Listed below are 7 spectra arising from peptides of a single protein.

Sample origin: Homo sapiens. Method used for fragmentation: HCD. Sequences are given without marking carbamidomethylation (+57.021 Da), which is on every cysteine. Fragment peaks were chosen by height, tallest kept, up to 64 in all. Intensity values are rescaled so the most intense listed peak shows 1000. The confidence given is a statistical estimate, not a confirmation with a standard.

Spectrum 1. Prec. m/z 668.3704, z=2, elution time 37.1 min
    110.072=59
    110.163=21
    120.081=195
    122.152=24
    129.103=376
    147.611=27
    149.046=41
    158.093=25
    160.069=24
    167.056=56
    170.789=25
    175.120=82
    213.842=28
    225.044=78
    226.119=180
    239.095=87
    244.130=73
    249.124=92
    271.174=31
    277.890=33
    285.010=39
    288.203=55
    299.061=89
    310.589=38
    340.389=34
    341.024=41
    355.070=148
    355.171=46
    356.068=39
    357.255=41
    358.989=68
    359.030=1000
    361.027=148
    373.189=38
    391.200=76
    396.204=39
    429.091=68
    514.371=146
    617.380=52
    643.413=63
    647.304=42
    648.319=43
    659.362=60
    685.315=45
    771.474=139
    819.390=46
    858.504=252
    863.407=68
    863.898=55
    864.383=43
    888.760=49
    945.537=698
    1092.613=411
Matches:
1) DKFSSQELILR (confidence 0.99)
What each peak is: y8 945.537, y9 1092.613, y7 858.504, immonium F 120.081, b2-H2O 226.119, y4 514.371, y6 771.474, y1 175.120, b3 391.200, b2 244.130, y5 643.413, precursor-H2O^2 659.362, y2 288.203, b3-H2O 373.189, y2-NH3 271.174, y1-NH3 158.093

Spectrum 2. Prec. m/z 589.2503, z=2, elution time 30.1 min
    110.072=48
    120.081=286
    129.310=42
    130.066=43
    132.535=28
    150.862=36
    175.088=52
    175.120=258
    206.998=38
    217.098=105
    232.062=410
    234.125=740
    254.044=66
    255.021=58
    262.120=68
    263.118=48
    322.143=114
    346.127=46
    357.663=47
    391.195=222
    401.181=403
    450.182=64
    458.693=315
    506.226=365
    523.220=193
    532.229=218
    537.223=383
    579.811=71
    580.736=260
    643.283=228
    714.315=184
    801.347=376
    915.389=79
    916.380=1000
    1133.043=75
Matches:
1) NFN(deam)SAHDTDR (confidence 0.99)
What each peak is: y8 916.380, a2 234.125, y7^2 401.181, y7 801.347, y4 506.226, y8^2 458.693, immonium F 120.081, precursor-NH3^2 580.736, y1 175.120, y5 643.283, y3 391.195, y9^2 532.229, y9-H2O^2 523.220, y6 714.315, y5^2 322.143, b2 262.120, y8-NH3^2 450.182, immonium H 110.072, y6^2 357.663

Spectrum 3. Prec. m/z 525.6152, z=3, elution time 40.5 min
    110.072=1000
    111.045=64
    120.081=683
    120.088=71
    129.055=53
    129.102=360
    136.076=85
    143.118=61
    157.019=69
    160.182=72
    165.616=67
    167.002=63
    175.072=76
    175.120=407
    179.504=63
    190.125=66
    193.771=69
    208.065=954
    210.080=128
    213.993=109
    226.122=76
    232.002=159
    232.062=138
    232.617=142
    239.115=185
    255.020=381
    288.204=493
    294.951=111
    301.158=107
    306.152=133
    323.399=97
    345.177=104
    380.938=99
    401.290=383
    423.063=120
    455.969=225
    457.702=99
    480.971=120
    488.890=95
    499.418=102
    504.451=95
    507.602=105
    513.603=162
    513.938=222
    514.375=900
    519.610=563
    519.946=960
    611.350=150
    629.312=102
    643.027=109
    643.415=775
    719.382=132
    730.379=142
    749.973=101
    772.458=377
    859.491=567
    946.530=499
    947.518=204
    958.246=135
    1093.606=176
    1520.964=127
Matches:
1) HTDKFSSQ(deam)ELILR (confidence 0.99)
What each peak is: immonium H 110.072, precursor-H2O^3 M+1 519.946, y4 514.375, y5 643.415, immonium F 120.081, y7 859.491, precursor-H2O^3 519.610, y8 946.530, y2 288.204, y1 175.120, y3 401.290, y6 772.458, b2 239.115, y9 1093.606, y10^2 611.350, b4-H2O^2 232.617, b5-H2O^2 306.152, y12^2 719.382, TDK internal 345.177, b5 629.312, b8-H2O^2 457.702, SS internal 175.072

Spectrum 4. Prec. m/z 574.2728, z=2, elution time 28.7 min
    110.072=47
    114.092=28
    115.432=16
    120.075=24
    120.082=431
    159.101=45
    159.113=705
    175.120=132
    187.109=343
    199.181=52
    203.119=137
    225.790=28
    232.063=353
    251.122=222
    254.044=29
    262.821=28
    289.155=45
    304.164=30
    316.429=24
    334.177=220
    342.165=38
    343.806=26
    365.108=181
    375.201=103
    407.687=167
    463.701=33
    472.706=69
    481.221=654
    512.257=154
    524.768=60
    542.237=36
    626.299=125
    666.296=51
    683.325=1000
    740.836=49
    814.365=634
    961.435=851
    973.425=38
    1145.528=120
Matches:
1) SVFMGNHAER (confidence 0.99)
What each peak is: y6 683.325, y8 961.435, a2 159.113, y8^2 481.221, y7 814.365, immonium F 120.082, b2 187.109, b3 334.177, y7^2 407.687, y4 512.257, y1 175.120, y5 626.299, y3 375.201, y8-NH3^2 472.706, y6-NH3 666.296, immonium H 110.072, b9 973.425, y6^2 342.165, y2 304.164

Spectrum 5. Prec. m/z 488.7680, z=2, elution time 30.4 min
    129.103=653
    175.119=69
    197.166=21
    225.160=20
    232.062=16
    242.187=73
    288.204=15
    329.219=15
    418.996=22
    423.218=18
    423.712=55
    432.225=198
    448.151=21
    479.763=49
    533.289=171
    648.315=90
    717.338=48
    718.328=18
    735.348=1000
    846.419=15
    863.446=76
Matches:
1) LKSDNMIR (confidence 0.99)
What each peak is: y6 735.348, y7^2 432.225, y4 533.289, y5 648.315, y7 863.446, b2 242.187, y1 175.119, y7-NH3^2 423.712, precursor-H2O^2 479.763, y6-H2O 717.338, SDNM internal 448.151, b2-NH3 225.160, y6-NH3 718.328, y7-H2O^2 423.218, y2 288.204, y7-NH3 846.419, b3 329.219

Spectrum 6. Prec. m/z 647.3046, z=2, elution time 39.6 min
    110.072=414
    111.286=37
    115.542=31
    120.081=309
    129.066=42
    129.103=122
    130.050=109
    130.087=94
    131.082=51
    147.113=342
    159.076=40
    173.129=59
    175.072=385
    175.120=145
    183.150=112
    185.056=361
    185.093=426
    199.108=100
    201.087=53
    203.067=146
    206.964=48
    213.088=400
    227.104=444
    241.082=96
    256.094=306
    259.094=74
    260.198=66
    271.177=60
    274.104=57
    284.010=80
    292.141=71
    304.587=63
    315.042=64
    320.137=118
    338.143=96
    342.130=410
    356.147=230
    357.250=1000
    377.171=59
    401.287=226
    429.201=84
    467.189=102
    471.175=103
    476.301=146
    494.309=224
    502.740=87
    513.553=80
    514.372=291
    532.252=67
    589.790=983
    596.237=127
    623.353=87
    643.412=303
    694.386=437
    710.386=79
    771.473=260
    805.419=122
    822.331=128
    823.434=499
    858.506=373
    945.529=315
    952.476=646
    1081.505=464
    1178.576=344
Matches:
1) DPEEEAEHPIK (confidence 0.99)
What each peak is: y3 357.250, y10^2 589.790, y8 952.476, y7 823.434, PE internal 227.104, y6 694.386, a2 185.093, immonium H 110.072, b3 342.130, b2 213.088, y10 1178.576, y1 147.113, PEE internal 356.147, y4 494.309, y4-H2O 476.301, y7-H2O 805.419, y1-H2O 129.103, b4 471.175, EAEH internal 467.189, PE-CO internal 199.108, EE-H2O internal 241.082, y1-NH3 130.087, y5 623.353, EE internal 259.094, y9-H2O^2 532.252, y2 260.198, EA internal 201.087

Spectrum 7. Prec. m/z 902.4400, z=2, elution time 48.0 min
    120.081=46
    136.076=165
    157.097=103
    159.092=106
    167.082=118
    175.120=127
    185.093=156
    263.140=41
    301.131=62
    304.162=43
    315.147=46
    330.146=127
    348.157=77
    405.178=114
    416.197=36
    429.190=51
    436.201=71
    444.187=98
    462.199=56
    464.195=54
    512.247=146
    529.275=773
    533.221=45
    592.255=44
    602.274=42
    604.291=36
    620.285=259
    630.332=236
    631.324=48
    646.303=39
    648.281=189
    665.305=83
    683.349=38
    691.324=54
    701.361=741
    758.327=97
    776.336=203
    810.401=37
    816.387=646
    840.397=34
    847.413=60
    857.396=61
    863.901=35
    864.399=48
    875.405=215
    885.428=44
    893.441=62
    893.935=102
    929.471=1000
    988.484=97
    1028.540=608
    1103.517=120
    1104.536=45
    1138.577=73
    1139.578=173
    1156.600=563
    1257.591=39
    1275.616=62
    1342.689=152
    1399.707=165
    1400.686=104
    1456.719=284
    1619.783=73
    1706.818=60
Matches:
1) PSYGGWQVLDATPQER (confidence 0.99)
What each peak is: y8 929.471, y4 529.275, y6 701.361, y7 816.387, y9 1028.540, y10 1156.600, y13 1456.719, a6 620.285, b8 875.405, b7 776.336, b6 648.281, y10-NH3 1139.578, immonium Y 136.076, y12 1399.707, b2 185.093, y11 1342.689, y4-NH3 512.247, b3-H2O 330.146, y1 175.120, b10 1103.517, b2-H2O 167.082, b4 405.178, immonium W 159.092, a2 157.097, precursor-NH3^2 893.935, b5-H2O 444.187, b9 988.484, b7-H2O 758.327, b3 348.157, y14 1619.783, y10-H2O 1138.577, b12 1275.616, precursor-H2O^2 893.441, GGW internal 301.131, b8-H2O 857.396, a8 847.413, y15 1706.818, b5 462.199, YGGW internal 464.195, GGWQ internal 429.190, WQ internal 315.147, y2 304.162, b12-H2O 1257.591, y6-H2O 683.349, y14^2 810.401

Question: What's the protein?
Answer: Protein-glutamine gamma-glutamyltransferase E (TGM3, Q08188).

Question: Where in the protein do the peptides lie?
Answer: HTDKFSSQELILR (21-33), DKFSSQELILR (23-33), SVFMGNHAER (143-152), NFNSAHDTDR (296-305), PSYGGWQVLDATPQER (345-360), DPEEEAEHPIK (544-554), LKSDNMIR (564-571).

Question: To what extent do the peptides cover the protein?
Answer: In residues: 68 of 693, or 10%.